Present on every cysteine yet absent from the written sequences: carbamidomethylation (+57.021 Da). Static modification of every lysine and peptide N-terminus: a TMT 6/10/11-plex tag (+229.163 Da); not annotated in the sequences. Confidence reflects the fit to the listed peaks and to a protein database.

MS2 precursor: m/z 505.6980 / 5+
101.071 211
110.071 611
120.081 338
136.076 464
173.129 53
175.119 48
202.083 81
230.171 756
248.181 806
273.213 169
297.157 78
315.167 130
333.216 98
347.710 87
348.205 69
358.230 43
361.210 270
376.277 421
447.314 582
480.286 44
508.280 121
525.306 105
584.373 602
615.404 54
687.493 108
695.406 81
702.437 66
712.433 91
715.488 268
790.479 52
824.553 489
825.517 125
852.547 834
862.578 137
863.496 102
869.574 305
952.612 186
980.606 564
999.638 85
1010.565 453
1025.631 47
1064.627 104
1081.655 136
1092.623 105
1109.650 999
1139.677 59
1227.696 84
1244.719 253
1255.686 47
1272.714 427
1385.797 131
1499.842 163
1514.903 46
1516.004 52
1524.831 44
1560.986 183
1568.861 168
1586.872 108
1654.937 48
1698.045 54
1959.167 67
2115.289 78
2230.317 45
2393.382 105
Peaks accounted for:
376.28,y1
447.31,y2
584.37,y3
712.43,y4
825.52,y5
1025.63,y7
1139.68,y8
358.23,b1
715.49,b2
852.55,b3
980.61,b4
1109.65,b5
1272.71,b6
1385.80,b7
1499.84,b8
1586.87,b9
695.41,y4-NH3
348.21,y4-NH3++
1092.62,b5-NH3
1255.69,b6-NH3
1568.86,b9-H2O
687.49,a2
824.55,a3
952.61,a4
1081.66,a5
1244.72,a6
202.08,NS internal
297.16,LNS-H2O internal
315.17,LNS internal
101.07,imm Q
110.07,imm H
136.08,imm Y
230.17,intact tag
Assignment: QKHQEYLNSILQHAK
How sure: 99%
Modified residues: only the fixed ones | Calculated mass: 2523.4530 Da | Mass error: +0.2 ppm | Explained intensity: 69% | Backbone bonds with an ion: 14 of 14 | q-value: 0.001 | Order taken from the database: none

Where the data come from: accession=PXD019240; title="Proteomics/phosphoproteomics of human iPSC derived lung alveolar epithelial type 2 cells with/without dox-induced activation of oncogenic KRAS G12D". Sample origin: Homo sapiens. The sample: strain: iPSC line with NKX2-1 GFP and SFTPC tdTomato reporters; material: iPSC-derived alveolar epithelial type 2 cells; genotype: doxycycline-inducible KRAS G12D in AAVS1; extract: whole proteome; tmt mix: doxycycline vs vehicle. The digesting enzyme was trypsin. What were the spectra measured on? Q Exactive HF-X. The peak lists were processed by MaxQuant, which moves fragments of known charge to their 1+ m/z.